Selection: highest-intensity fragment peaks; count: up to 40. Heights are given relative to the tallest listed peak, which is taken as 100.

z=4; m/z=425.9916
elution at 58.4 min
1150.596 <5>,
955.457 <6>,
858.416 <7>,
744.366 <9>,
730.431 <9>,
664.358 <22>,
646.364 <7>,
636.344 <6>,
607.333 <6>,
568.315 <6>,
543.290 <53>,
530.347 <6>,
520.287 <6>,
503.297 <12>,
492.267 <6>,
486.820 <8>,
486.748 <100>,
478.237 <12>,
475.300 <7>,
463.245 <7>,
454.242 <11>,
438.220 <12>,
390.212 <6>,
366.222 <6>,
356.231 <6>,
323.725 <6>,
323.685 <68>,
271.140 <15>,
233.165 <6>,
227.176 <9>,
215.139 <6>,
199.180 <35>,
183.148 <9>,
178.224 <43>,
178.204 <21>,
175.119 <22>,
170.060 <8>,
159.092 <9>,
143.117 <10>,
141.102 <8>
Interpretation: IIFK(+114.04)LPNDSRVER
Posterior probability: 0.99
Modified residues: a diglycine remnant of ubiquitin on K4 | Theoretical neutral mass: 1699.9370 Da | Intensity explained: 62% | Cleavages seen: 7 of 12 | Organism: Homo sapiens | Measured neutral mass: 1699.937 Da | Order not fixed by the main ion series: N7-D8, S9-E12
Explained peaks: 175.119 = y1; 646.364 = y5; 323.685 = y5²⁺; 438.220 = y7²⁺; 486.748 = y8²⁺; 543.290 = y9²⁺; 664.358 = y10²⁺; 492.267 = y11³⁺; 227.176 = b2; 744.366 = y6-NH3; 955.457 = y8-NH3; 478.237 = y8-NH3²⁺; 356.231 = b3-H2O; 199.180 = a2; 390.212 = int FK(+114.04); 503.297 = int IFK(+114.04)

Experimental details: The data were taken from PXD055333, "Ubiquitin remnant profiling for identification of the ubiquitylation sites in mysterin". Sample organism: Homo sapiens. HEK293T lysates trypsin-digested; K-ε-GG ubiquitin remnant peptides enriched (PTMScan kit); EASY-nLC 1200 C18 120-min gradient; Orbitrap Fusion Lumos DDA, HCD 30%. Recorded for this sample: strain: HEK293T; material: cells; genotype: mysterin RING finger mutant (H4014N) overexpression; extract: K-ε-GG ubiquitin remnant peptide enrichment. The protease used was trypsin. Instrument: Orbitrap Fusion Lumos; fragmentation: HCD.